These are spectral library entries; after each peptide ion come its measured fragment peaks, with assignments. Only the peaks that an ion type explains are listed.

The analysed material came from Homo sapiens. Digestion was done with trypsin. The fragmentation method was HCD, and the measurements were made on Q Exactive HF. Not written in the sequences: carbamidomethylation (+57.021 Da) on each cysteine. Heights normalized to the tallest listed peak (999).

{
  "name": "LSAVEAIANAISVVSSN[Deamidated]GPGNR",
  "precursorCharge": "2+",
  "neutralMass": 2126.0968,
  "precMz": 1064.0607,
  "mzs": [175.118, 183.113, 201.123, 254.149, 272.161, 300.154, 443.238, 500.258, 553.297, 571.308, 615.281, 684.395, 702.312, 789.348, 888.415, 940.504, 987.488, 1074.520, 1187.604, 1258.636, 1372.687, 1443.715, 1556.796, 1627.841],
  "intensities": [109, 39, 42, 102, 59, 45, 85, 999, 90, 149, 81, 51, 73, 166, 156, 117, 86, 311, 199, 116, 194, 291, 103, 61],
  "annotation": ["y1", "b2-H2O", "b2", "b3-H2O", "b3", "internal AVE", "y4", "y5", "b6-H2O", "b6", "y6", "b7", "y7", "y8", "y9", "b10", "y10", "y11", "y12", "y13", "y14", "y15", "y16", "b17"]
}
Est. probability: 0.99